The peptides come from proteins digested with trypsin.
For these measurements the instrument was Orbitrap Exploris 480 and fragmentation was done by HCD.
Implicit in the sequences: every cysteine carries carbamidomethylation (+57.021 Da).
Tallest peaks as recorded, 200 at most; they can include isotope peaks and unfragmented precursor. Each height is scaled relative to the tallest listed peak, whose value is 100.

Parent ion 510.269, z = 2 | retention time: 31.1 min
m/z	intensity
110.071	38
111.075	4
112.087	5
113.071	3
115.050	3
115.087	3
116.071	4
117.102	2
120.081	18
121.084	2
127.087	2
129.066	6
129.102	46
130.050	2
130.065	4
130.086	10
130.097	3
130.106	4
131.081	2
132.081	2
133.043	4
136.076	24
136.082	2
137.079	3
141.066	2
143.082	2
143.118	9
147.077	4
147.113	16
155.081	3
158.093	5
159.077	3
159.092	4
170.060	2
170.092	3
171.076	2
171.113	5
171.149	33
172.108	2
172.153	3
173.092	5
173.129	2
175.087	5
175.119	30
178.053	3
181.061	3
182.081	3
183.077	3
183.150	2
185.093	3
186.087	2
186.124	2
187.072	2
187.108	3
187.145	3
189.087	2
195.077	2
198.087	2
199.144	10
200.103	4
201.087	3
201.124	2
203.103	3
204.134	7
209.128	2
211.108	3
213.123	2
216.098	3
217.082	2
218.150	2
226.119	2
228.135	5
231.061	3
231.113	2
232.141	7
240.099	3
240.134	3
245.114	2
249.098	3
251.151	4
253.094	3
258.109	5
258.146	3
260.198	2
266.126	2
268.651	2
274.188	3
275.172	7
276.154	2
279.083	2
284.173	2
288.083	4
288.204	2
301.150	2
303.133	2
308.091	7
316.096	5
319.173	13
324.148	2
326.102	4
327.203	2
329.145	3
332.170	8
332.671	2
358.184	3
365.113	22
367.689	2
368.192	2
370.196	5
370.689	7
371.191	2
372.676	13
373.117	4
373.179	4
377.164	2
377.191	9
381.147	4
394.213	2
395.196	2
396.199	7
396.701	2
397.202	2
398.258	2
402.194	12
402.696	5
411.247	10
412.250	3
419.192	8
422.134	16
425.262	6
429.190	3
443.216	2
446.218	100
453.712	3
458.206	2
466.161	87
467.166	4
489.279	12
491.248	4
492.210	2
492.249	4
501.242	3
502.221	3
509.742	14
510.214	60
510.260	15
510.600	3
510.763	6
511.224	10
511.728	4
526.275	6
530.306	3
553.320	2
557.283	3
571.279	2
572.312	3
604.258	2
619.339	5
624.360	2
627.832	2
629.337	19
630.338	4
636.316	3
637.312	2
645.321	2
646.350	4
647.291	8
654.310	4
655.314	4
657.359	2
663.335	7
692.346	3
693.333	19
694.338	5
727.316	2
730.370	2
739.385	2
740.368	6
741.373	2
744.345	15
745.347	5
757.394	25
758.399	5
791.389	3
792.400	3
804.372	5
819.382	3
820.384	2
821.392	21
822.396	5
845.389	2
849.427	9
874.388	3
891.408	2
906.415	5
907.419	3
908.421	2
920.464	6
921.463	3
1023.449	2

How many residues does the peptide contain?
10 residues long.

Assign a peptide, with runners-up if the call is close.
* VVQGM(ox)GISGR | 99%

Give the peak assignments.
mz,ion
175.119,y1
232.141,y2
319.173,y3
489.279,y5
636.316,y6
693.333,y7
821.392,y8
920.464,y9
199.144,b2
327.203,b3
158.093,y1-17
572.312,y6-64
629.337,y7-64
757.394,y8-64
804.372,y8-17
402.194,y8-18^2
171.149,a2
112.087,Imm-R-17
172.153,a2 iso1
402.696,y8-18^2 iso1
630.338,y7-64 iso1
694.338,y7 iso1
758.399,y8-64 iso1
822.396,y8 iso1
921.463,y9 iso1

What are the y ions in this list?
y1, y2, y3, y5, y6, y7, y8 and y9.

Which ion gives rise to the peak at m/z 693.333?
m/z 693.333 is labelled y7, which refers to the last 7 residues (GMGISGR), charge 1+.